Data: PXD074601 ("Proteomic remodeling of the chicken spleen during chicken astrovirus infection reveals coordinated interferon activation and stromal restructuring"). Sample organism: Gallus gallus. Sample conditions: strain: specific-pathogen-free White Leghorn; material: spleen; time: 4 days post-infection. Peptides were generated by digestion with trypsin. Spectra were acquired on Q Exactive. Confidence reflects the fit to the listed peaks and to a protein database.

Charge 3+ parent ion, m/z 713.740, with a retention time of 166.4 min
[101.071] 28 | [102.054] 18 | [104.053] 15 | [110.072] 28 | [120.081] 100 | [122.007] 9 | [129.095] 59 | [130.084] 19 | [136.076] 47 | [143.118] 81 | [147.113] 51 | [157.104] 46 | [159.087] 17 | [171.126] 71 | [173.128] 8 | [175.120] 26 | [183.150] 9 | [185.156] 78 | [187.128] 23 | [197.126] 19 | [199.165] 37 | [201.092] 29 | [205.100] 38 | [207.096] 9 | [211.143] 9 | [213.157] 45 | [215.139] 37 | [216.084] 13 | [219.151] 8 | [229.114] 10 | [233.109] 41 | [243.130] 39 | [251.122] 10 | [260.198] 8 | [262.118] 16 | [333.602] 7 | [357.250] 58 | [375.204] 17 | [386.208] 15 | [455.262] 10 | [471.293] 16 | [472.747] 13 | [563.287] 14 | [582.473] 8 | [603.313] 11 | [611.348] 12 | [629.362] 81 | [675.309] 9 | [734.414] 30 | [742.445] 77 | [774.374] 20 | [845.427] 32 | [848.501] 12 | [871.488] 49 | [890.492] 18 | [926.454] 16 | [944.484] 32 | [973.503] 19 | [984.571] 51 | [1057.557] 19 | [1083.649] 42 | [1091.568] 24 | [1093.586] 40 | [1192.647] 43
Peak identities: 147.113 y_1 +K; 260.198 y_2 +L; 357.250 y_3 +P; 471.293 y_4 +N; 629.362 y_6 +GT; 742.445 y_7 +L; 871.488 y_8 +E; 984.571 y_9 +L; 1083.649 y_10 +V; 611.348 y_6-H2O; 143.118 a_2; 455.262 int. LNQV; 101.071 Imm-Q; 102.054 Imm-E; 120.081 Imm-F
Best candidate: AVFNGLNQVIVLELGTNPLK (highly likely, 90%)
Modifications: none
Formula: C98H163N25O28
Bond coverage: 9 of 19
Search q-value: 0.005
Protein: Decorin (DCN, P28675)
Protein positions: 166-185
Protein's organism: Gallus gallus
Neutral mass: 2138.198 Da